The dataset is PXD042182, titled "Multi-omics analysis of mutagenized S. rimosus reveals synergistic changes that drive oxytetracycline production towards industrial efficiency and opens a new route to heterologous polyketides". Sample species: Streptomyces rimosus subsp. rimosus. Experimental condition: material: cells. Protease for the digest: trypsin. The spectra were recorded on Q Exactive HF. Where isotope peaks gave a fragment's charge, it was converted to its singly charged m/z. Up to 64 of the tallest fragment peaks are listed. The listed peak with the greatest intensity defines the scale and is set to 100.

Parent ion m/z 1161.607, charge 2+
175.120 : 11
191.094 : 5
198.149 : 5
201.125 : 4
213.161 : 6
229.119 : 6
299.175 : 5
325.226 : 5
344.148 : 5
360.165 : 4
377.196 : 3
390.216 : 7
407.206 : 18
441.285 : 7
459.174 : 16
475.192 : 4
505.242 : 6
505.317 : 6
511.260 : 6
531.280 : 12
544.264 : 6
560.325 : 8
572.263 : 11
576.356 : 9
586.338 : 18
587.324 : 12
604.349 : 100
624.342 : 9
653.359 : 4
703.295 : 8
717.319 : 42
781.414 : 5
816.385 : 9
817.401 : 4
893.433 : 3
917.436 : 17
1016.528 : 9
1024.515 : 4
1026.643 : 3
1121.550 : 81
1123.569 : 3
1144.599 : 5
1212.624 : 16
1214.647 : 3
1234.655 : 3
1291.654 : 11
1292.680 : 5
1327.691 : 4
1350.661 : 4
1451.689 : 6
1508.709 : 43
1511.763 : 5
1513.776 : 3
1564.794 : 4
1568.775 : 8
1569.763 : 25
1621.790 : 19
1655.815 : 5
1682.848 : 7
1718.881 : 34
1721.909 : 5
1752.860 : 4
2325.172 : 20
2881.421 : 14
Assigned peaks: y1 +R = 175.120, y3 +SQ = 390.216, y4 +D = 505.242, y6 +PD = 717.319, y7 +V = 816.385, y8 +T = 917.436, y11 +PVV = 1212.624, y14 +ANN = 1511.763, y15 +G = 1568.775, b5-NH3 = 511.260, b6-NH3 = 624.342
What it could be:
1) QTLGQLIGANNPVVTVPDDSQR (confidence 0.90)
Mods: none
Molecular formula: C98H164N30O35
Theoretical neutral mass: 2321.1975 Da
Intensity explained: 18%
Bonds covered: 9 of 21
Protein's organism: Streptomyces rimosus
Neutral mass: 2321.199 Da